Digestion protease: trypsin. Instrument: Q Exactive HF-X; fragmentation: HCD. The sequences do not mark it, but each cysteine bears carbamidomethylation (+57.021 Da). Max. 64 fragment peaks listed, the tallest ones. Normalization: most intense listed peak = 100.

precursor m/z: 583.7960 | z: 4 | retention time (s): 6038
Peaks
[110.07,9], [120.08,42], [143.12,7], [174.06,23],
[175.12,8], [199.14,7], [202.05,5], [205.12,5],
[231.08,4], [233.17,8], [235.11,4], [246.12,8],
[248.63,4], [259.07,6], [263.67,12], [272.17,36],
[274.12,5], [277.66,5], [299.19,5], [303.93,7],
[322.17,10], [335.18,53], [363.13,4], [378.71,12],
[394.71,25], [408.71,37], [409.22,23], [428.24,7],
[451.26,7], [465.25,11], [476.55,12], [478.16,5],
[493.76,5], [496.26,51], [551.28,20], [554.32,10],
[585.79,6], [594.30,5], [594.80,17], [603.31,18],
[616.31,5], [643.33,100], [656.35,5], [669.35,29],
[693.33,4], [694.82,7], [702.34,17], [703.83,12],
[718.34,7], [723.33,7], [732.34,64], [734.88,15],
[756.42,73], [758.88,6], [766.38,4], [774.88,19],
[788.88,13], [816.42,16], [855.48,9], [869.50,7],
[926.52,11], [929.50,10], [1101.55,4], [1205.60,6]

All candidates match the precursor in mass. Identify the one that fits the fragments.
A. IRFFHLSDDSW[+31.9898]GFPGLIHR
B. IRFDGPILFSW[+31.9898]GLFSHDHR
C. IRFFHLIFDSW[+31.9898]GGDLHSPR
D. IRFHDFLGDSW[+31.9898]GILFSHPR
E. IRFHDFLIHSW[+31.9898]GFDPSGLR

Chosen: D (IRFHDFLGDSW[+31.9898]GILFSHPR).

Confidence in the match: 90%
Fragment assignments: 110.07 (imm. H) | 120.08 (imm. F) | 175.12 (y1) | 205.12 (y3++) | 235.11 (int FS) | 248.63 (y4++) | 272.17 (y2) | 277.66 (b4++) | 322.17 (y5++) | 335.18 (b5++) | 363.13 (int SW[+31.9898]G) | 378.71 (y6++) | 408.71 (b6++) | 465.25 (b7++) | 478.16 (int GDSW[+31.9898]) | 493.76 (b8++) | 496.26 (y4) | 551.28 (b9++) | 554.32 (b4) | 585.79 (b10-H2O++) | 594.80 (b10++) | 616.31 (y10++) | 643.33 (y5) | 669.35 (b5) | 693.33 (y12-H2O++) | 694.82 (b11-H2O++) | 702.34 (y12++) | 703.83 (b11++) | 723.33 (b12-H2O++) | 732.34 (b12++) | 756.42 (y6) | 758.88 (y13++) | 788.88 (b13++) | 816.42 (b6) | 869.50 (y7) | 926.52 (y8) | 929.50 (b7) | 1101.55 (b9)